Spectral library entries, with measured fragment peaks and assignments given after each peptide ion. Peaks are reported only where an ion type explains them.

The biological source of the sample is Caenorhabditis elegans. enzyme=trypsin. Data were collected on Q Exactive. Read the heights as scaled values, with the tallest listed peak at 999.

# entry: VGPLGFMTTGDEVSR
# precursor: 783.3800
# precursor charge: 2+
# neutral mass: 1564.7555
129.102(468) = a(2)
254.150(393) = b(3)
268.165(177) = int(GPL)
490.263(132) = y(4)
705.337(576) = y(13)^2
763.354(152) = y(7)
864.405(571) = y(8)
995.442(802) = y(9)
1142.495(701) = y(10)
1199.534(999) = y(11)
//
Match probability: 0.90